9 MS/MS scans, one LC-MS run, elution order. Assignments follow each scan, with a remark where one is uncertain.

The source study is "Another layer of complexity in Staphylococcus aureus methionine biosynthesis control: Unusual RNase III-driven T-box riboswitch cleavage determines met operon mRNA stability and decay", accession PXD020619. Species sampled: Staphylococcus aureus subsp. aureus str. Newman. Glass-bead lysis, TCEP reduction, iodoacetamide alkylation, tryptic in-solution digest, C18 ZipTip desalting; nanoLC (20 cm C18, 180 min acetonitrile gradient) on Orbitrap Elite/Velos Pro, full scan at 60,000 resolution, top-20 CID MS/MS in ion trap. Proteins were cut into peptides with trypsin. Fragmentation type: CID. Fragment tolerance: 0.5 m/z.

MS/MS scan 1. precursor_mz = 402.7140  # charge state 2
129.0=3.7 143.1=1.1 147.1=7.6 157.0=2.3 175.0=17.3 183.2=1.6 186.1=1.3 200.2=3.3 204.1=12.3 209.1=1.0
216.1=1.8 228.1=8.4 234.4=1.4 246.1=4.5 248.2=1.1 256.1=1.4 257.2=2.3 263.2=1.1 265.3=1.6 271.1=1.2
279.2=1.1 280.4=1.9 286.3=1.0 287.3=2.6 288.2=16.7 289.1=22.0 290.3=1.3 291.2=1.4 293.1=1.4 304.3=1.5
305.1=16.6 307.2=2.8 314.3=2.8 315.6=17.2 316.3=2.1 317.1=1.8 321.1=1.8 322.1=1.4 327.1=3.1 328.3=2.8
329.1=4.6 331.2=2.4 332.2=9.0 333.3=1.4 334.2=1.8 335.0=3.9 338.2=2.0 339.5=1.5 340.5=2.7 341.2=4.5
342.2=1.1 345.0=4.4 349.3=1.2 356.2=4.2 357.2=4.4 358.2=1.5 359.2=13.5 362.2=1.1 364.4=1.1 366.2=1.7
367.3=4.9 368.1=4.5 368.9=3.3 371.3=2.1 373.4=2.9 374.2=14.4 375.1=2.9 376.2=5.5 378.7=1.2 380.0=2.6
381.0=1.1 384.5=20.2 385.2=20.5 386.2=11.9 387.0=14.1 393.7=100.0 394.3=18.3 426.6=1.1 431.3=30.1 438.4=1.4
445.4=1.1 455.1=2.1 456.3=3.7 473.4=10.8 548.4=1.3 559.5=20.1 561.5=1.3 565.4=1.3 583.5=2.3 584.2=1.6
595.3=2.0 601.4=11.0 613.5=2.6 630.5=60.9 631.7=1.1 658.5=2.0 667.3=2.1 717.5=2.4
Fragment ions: precursor-H2O++ = 393.7, y6 = 630.5, y4 = 431.3, y5 = 559.5, b2 = 175.0, b4 = 374.2, y7++ = 359.2, y2 = 204.1, b6 = 601.4, b5 = 473.4, y3 = 332.2, b3-H2O = 228.1, b3 = 246.1, b4-NH3 = 357.2, b4-H2O = 356.2, b5-NH3 = 456.3, b4 isotope = 375.1, y3-H2O = 314.3, y7 = 717.5, b2-H2O = 157.0, b6-H2O = 583.5, b7 = 658.5, b4-NH3 isotope = 358.2, y6 isotope = 631.7
Suggested sequence: SSAQVQGK
Chance of being right: 0.99
Molecular formula: C32H57N11O13
Residues whose order the peaks leave open: none

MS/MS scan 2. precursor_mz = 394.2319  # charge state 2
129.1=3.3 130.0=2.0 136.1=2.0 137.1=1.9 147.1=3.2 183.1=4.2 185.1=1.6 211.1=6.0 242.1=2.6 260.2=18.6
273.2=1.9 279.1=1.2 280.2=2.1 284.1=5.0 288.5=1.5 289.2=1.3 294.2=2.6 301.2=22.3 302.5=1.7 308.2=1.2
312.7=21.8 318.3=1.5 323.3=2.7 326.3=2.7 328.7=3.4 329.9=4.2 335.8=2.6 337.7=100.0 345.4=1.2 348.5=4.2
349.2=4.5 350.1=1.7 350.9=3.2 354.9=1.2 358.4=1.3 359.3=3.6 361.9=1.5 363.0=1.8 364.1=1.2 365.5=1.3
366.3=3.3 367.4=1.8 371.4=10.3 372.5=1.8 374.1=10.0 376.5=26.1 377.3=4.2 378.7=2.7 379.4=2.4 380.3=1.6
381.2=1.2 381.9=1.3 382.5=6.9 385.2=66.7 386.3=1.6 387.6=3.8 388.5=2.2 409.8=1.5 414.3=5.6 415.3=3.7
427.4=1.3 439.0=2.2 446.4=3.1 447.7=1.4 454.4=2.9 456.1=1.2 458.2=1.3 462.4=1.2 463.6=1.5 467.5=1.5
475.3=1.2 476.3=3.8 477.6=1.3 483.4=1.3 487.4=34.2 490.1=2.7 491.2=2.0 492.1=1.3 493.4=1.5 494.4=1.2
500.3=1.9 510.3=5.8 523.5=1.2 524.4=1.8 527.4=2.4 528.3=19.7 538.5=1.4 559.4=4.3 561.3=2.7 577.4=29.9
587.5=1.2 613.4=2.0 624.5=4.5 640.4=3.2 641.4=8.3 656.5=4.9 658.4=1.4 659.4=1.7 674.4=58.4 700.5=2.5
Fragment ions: y6++ = 337.7, precursor-H2O++ = 385.2, y6 = 674.4, y5 = 577.4, b5 = 528.3, y2 = 260.2, b6 = 641.4, b2 = 211.1, b5-H2O = 510.3, a3 = 284.1, y6-H2O = 656.5, y5-H2O = 559.4, a2 = 183.1, y4 = 476.3, y1-H2O = 129.1, y1 = 147.1, b3-H2O = 294.2, a6 = 613.4
Suggested sequence: IPTSEIK
Chance of being right: 0.80
Other contenders: none of these 0.20

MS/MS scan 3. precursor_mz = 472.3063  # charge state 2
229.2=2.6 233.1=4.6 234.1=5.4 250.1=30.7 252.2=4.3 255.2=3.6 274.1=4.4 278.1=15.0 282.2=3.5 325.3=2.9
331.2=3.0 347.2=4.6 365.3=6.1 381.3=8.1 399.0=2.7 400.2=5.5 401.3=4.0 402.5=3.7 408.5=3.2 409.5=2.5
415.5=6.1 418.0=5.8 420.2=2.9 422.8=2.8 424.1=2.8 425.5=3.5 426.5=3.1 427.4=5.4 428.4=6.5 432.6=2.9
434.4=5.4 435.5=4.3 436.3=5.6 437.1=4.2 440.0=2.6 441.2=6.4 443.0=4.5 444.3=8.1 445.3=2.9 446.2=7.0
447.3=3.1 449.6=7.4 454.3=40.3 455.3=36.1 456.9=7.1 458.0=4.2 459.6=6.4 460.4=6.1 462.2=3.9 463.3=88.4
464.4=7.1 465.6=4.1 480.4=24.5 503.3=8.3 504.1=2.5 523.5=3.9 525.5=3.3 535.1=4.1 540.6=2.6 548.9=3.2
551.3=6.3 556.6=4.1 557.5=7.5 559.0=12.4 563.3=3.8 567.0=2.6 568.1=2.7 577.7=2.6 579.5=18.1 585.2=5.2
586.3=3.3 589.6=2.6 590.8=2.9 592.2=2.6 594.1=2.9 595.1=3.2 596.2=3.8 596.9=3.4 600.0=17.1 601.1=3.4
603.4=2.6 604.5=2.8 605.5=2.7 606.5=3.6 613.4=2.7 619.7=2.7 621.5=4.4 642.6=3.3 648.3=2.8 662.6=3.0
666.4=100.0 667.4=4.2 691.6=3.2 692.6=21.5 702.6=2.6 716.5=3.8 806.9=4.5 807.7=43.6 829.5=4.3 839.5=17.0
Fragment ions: nothing assigned
Suggested sequence: not identified

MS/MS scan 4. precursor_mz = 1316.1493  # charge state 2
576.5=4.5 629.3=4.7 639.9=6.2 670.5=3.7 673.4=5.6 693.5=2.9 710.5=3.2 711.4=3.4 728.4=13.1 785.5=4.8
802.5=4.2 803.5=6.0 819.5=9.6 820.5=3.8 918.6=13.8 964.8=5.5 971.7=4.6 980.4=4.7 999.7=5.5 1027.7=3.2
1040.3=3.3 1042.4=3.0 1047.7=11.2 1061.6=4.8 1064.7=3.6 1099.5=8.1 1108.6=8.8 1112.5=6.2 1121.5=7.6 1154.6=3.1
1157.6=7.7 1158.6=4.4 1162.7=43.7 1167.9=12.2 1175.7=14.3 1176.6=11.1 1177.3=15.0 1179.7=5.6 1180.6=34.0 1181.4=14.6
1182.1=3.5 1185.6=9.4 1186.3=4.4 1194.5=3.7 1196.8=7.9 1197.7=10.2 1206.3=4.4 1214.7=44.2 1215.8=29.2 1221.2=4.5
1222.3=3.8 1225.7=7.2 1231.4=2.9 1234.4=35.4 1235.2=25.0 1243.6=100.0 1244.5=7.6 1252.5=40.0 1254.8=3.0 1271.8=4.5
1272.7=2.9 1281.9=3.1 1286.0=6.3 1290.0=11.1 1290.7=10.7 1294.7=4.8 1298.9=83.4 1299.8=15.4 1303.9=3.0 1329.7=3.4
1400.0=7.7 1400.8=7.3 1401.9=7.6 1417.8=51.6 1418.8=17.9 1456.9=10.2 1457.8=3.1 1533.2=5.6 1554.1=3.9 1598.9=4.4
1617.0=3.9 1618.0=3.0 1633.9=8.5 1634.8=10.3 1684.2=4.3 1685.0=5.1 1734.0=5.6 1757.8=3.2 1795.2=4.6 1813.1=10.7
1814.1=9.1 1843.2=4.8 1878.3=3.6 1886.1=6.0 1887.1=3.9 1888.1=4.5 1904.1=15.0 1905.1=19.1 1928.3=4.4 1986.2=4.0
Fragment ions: b23++ = 1243.6, y12 = 1417.8, b12 = 1214.7, b23-H2O++ = 1234.4, b12 isotope = 1215.8, y17 isotope = 1905.1, y12 isotope = 1418.8, y17 = 1904.1, y10 = 1175.7, b7 = 728.4, y10 isotope = 1176.6, b17 = 1813.1, y14 isotope = 1634.8, b12-NH3 = 1197.7, b14 = 1456.9, y7 = 819.5, b17 isotope = 1814.1, y14 = 1633.9, b12-H2O = 1196.8, y10-H2O = 1157.6, y12-NH3 isotope = 1401.9, y12-NH3 = 1400.8, y17-H2O = 1886.1, y9 = 1061.6, b8 = 785.5, b6 = 629.3, y5 = 576.5, y7-NH3 = 802.5, y14-NH3 = 1617.0, y7 isotope = 820.5, b7-NH3 = 711.4, b7-H2O = 710.5, b14 isotope = 1457.8, y11 = 1303.9, y14-NH3 isotope = 1618.0
Suggested sequence: GNVKETVGNVTDNKNLENEGKEDK
Chance of being right: 0.99
Molecular formula: C107H179N33O44
Residues whose order the peaks leave open: G1-T6, N9-V10, T11-D12, L16-E17, N18-E19, G20-D23

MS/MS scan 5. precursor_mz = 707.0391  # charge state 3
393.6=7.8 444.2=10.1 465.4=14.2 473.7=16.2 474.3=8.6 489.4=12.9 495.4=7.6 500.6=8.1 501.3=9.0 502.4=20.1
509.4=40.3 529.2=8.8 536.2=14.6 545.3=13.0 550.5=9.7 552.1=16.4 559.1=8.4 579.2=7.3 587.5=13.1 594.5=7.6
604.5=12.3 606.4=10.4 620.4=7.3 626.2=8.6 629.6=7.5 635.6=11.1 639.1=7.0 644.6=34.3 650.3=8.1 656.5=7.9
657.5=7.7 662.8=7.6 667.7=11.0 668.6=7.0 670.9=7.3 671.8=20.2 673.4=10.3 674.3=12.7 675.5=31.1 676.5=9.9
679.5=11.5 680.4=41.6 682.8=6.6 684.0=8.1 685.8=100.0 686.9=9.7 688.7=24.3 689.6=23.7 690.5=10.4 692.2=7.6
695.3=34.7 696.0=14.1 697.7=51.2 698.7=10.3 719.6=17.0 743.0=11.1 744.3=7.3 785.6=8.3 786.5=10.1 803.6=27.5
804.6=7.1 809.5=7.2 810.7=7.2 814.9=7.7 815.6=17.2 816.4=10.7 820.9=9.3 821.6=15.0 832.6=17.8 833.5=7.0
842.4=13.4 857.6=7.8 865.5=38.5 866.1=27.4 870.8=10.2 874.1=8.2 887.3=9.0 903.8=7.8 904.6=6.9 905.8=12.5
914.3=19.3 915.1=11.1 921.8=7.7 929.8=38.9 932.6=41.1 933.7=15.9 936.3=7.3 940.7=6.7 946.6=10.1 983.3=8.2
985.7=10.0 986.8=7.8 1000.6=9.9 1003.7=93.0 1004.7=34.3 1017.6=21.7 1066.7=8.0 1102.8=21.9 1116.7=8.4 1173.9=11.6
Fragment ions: y9 = 1003.7, y8 = 932.6, b9++ = 509.4, y17++ = 929.8, y16++ = 865.5, y9 isotope = 1004.7, y12++ = 644.6, y6 = 675.5, y7 = 803.6, y10 = 1102.8, b9 = 1017.6, y9++ = 502.4, b7 = 832.6, y10++ = 552.1, y8 isotope = 933.7, y11++ or y5-NH3 = 587.5, y4 = 489.4, y5 = 604.5, b5 = 606.4, y7-NH3 = 786.5, b8 = 946.6, y6 isotope = 676.5, b10++ = 559.1, b10 = 1116.7, b11++ = 594.5, b7 isotope = 833.5
Suggested sequence: M(ox)NKTDLINAVAEQADLTKK
Chance of being right: 0.99
Molecular formula: C89H155N25O32S
Residues whose order the peaks leave open: M1-N2, T4-D5, L16-K19

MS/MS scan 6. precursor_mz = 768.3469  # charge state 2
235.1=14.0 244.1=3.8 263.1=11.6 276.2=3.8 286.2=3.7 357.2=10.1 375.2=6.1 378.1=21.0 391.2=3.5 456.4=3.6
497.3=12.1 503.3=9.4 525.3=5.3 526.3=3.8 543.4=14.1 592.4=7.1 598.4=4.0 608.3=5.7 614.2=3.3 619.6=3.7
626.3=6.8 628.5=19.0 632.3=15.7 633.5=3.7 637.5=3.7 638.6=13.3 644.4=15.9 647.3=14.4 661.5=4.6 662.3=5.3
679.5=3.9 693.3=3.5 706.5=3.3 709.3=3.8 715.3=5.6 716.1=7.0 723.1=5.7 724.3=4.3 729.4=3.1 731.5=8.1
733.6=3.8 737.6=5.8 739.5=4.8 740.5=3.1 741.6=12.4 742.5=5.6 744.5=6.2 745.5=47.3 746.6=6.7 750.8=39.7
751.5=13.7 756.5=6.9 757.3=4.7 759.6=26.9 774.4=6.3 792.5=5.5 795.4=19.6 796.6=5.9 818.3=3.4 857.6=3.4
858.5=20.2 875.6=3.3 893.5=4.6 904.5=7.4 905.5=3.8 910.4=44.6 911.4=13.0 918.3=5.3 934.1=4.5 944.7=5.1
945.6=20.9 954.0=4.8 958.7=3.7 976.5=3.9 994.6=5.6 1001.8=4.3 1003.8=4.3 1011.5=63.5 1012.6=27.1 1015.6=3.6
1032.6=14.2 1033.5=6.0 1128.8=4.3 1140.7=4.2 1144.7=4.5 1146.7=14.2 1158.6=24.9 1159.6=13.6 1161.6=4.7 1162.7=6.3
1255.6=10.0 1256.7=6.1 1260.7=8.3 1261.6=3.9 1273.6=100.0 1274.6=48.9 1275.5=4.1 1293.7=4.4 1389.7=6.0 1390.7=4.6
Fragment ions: y10 = 1273.6, y8 = 1011.5, y10 isotope = 1274.6, y7 = 910.4, y8 isotope = 1012.6, precursor-H2O++ = 759.6, y9 = 1158.6, b3 = 378.1, y6 = 795.4, y10-H2O++ = 628.5, y5 = 632.3, a2 = 235.1, y9 isotope = 1159.6, y7 isotope = 911.4, a4 = 497.3, b2 = 263.1, y3-H2O = 357.2, y10-H2O = 1255.6, y4 = 503.3, b10 = 1260.7, b7 = 904.5, b5 = 626.3, y10-H2O isotope = 1256.7, y3 = 375.2, b11 = 1389.7, y6 isotope = 796.6, b5-H2O = 608.3, b4 = 525.3, b9 = 1161.6, b11 isotope = 1390.7, y7-NH3 = 893.5, a5 = 598.4, b10 isotope = 1261.6, b7 isotope = 905.5, y2 = 276.2, y5 isotope = 633.5
Suggested sequence: YVDFTDYEQVEK
Chance of being right: 0.99
Molecular formula: C70H98N14O25
Residues whose order the peaks leave open: Y1-V2

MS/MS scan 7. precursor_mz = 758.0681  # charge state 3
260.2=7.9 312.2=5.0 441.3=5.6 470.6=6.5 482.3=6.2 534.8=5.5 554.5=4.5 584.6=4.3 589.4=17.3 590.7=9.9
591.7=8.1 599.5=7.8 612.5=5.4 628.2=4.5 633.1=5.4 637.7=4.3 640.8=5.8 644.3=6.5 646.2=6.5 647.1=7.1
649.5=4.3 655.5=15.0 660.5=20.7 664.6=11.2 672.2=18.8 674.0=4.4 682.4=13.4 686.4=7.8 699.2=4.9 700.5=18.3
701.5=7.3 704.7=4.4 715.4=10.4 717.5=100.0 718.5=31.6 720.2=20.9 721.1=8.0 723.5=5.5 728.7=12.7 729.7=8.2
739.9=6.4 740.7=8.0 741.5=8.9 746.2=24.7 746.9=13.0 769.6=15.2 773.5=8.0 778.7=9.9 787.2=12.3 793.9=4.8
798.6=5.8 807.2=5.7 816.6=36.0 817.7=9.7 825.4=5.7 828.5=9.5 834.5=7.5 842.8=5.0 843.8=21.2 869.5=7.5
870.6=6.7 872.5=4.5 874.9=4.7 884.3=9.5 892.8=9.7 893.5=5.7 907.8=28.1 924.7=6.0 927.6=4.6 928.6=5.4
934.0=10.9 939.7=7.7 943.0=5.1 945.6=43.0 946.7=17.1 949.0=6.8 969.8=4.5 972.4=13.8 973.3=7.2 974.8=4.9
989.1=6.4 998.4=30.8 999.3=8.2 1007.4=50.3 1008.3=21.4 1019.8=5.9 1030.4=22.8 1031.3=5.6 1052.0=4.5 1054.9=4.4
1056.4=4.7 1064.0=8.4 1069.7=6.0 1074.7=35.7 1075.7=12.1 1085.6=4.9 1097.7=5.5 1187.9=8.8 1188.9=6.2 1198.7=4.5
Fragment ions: y7 = 717.5, b18++ or y18++ = 1007.4, y9 = 945.6, y8 = 816.6, y10 = 1074.7, y7 isotope = 718.5, y16++ = 907.8, y15++ = 843.8, y6 = 660.5, b6 or y7-NH3 = 700.5, y5 = 589.4, y9 isotope = 946.7, b13-H2O++ = 769.6, b11-H2O++ = 655.5, y17++ = 972.4, b6-H2O = 682.4, y14++ = 787.2, y10 isotope = 1075.7, b11++ = 664.6, y19+++ = 715.4, b13++ = 778.7, y8 isotope = 817.7, b7 = 828.5, y2 = 260.2, b14++ = 807.2, b4-H2O = 441.3, b9 = 1085.6, y9-H2O = 927.6, b10 = 1198.7
Suggested sequence: EEAEKLKEQLEEVGATVEIK
Chance of being right: 0.50
Other contenders: EEAEKLKEQLEEVGATVELK 0.50
Leucine and isoleucine cannot be told apart here.

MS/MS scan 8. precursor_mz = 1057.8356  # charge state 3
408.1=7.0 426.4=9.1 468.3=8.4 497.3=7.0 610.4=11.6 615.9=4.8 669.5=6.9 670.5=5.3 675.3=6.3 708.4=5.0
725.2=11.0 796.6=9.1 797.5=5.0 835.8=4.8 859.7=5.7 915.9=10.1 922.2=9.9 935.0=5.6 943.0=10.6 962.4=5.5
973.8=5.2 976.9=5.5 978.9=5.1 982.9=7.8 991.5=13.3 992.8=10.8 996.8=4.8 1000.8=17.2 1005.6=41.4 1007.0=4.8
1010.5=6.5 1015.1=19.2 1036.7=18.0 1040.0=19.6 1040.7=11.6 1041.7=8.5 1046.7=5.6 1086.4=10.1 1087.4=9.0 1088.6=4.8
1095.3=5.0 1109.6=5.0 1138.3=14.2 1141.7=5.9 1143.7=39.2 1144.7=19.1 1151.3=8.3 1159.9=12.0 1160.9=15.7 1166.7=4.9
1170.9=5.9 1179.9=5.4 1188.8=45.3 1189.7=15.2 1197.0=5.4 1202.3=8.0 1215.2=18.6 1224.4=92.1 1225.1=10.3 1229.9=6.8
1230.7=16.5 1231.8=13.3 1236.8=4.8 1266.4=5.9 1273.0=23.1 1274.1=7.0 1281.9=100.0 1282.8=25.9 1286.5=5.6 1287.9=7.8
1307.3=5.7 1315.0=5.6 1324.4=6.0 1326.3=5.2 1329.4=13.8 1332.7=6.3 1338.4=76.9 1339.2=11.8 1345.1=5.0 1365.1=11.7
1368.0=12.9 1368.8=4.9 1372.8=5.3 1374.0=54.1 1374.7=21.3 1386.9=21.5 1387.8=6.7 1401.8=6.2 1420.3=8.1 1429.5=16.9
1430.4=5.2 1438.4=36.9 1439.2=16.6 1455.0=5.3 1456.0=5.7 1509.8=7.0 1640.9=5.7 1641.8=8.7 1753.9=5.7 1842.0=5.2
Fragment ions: nothing assigned
Suggested sequence: no reliable match

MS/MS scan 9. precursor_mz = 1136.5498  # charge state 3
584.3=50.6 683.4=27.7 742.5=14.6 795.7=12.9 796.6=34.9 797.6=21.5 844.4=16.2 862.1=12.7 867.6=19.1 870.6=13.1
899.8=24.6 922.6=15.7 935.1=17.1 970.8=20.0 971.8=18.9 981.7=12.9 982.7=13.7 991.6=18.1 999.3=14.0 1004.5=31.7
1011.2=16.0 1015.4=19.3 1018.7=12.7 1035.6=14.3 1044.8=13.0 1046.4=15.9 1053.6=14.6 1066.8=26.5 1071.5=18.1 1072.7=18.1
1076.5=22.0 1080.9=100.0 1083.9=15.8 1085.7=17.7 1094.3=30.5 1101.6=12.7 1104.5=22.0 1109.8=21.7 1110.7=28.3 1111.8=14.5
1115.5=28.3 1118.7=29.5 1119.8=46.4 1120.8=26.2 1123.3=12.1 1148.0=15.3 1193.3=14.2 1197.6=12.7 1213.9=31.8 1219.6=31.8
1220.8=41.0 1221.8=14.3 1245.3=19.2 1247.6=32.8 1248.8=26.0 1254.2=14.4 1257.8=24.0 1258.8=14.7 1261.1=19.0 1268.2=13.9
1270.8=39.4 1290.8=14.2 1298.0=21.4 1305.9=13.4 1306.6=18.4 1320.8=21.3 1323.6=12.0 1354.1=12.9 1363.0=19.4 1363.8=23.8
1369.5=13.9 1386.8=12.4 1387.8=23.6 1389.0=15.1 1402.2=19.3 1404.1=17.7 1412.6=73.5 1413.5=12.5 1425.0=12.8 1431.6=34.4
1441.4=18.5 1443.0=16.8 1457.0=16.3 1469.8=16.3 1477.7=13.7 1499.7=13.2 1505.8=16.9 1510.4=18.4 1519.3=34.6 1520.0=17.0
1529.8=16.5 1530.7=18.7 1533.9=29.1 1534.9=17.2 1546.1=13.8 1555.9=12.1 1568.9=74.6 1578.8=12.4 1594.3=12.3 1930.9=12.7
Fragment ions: nothing assigned
Suggested sequence: no peptide assigned